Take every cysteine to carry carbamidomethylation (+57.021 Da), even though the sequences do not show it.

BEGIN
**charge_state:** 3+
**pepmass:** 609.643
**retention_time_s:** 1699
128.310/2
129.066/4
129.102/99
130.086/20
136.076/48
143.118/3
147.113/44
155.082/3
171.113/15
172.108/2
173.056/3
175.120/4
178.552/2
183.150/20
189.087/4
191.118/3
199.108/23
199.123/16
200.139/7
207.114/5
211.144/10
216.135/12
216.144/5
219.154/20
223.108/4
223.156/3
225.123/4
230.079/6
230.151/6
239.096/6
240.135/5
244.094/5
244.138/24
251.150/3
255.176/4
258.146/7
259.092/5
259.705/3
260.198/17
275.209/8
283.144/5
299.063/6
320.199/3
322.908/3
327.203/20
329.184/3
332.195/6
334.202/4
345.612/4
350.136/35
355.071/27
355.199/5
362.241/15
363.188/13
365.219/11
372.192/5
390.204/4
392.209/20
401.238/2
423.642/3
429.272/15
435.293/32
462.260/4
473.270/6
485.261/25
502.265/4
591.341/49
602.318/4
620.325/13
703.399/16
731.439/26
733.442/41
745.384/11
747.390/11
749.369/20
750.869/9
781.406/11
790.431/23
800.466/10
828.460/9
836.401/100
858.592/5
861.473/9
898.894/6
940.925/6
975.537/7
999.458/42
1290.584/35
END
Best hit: PTKPIGSFYSEEESKK (prob. 0.99)
Molecular formula: C82H127N19O28 | Bond coverage: 10 of 15 | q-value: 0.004 | Specificity: one end was not made by the enzyme
Assignments: 129.102 (y1-H2O), 130.086 (y1-NH3), 136.076 (imm Y), 147.113 (y1), 171.113 (a2), 199.108 (b2), 240.135 (internal-IGS-H2O), 258.146 (internal-IGS), 275.209 (y2), 327.203 (b3), 332.195 (b7-H2O^2+), 355.199 (internal-PIGS), 362.241 (y3), 473.270 (y4-H2O), 502.265 (internal-PIGSF), 602.318 (y5-H2O), 620.325 (y5), 749.369 (y6), 750.869 (y13^2+), 800.466 (a8), 828.460 (b8), 836.401 (y7), 999.458 (y8), 1290.584 (y11)

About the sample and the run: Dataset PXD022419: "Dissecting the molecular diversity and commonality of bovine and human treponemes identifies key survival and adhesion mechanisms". Experimental condition: organism: Treponema phagedenis; material: cell pellet. Peptides were produced with trypsin as the protease. Analysis was carried out on Q Exactive.